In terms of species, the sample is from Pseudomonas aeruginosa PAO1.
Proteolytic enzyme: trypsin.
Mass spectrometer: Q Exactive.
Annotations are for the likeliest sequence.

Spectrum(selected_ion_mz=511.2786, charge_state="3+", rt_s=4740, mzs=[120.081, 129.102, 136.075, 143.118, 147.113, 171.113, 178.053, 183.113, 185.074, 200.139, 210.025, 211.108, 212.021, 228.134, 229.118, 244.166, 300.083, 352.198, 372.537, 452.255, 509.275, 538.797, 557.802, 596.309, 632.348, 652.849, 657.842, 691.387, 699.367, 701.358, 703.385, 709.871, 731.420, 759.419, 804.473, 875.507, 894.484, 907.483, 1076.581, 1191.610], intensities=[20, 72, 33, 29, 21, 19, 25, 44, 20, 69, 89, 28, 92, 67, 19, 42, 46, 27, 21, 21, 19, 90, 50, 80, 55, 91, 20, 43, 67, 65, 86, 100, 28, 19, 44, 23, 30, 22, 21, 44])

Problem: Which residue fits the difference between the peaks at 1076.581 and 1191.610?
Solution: For a gap of 115.029, the match is aspartate (D), with residue mass 115.027.

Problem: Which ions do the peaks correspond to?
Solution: 147.113 -> y1; 244.166 -> y2; 691.387 -> y5; 804.473 -> y6; 875.507 -> y7; 1076.581 -> y9; 538.797 -> y9(2+); 1191.610 -> y10; 596.309 -> y10(2+); 652.849 -> y11(2+); 709.871 -> y12(2+); 228.134 -> b2; 129.102 -> y1-18; 701.358 -> y12-17(2+); 211.108 -> b2-17; 200.139 -> a2; 229.118 -> int ID; 136.075 -> imm. Y

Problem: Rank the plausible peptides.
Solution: INIDSNALYRQPK
Confidence in the match: near certain

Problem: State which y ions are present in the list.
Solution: y1, y2, y5, y6, y7, y9, y10, y11 and y12.